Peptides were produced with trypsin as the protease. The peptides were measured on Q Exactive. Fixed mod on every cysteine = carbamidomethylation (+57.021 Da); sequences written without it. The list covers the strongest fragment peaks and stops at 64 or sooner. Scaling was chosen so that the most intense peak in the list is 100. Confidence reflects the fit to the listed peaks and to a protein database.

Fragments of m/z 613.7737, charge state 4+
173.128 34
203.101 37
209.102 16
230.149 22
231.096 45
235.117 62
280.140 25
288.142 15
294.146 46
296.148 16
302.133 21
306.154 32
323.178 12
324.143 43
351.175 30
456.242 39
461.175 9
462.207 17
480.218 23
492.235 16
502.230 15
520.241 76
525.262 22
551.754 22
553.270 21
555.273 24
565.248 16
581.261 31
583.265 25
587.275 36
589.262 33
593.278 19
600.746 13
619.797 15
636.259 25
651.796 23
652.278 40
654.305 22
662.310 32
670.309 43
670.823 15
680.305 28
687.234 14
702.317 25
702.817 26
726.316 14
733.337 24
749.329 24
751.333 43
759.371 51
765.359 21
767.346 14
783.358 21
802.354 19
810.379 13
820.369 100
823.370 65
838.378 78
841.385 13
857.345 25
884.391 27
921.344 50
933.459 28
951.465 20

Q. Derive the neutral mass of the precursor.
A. 2451.066 Da. Working: subtract the proton mass 1.00728 from the m/z, then multiply by 4.

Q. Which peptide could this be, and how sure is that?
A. APHWTSASLTEAAAHPHS(ph)PEM(ox)K [99%]

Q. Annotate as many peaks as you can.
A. 203.10 = TE-CO internal, 209.10 = AH internal, 230.15 = y2-CH4SO, 231.10 = TE internal, 235.12 = PH internal, 280.14 = AAH internal, 288.14 = b3-H2O, 294.15 = y2, 296.15 = HW-CO internal, 302.13 = TEA internal, 306.15 = b3, 324.14 = HW internal, 351.18 = AAAH internal, 456.24 = y4-CH4SO, 461.18 = y7²⁺, 492.24 = b4, 502.23 = y4-H2O, 520.24 = y4, 551.75 = y10-H3PO4²⁺, 587.28 = y11-H3PO4²⁺, 589.26 = y5-H3PO4, 593.28 = b5, 600.75 = y10²⁺, 636.26 = y11²⁺, 651.80 = y12-H3PO4²⁺, 662.31 = b13²⁺, 680.31 = b6, 687.23 = y5, 702.32 = y13-H3PO4²⁺, 702.82 = y13-H3PO4²⁺+i, 726.32 = y6-H3PO4, 733.34 = b7-H2O, 751.33 = b7, 810.38 = a8, 820.37 = b8-H2O, 823.37 = y7-H3PO4, 838.38 = b8, 857.35 = y7-CH4SO, 921.34 = y7, 933.46 = b9-H2O, 951.47 = b9

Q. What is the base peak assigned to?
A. m/z 820.369 = b8-H2O; the first 8 residues (APHWTSAS), charge 1+ after loss of water.

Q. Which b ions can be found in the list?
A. b3, b4, b5, b6, b7, b8, b9 and b13.

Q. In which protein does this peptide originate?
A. Microtubule-associated protein 2 (Map2, P15146, Rattus norvegicus), residues 11 to 32.

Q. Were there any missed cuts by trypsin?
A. No missed sites.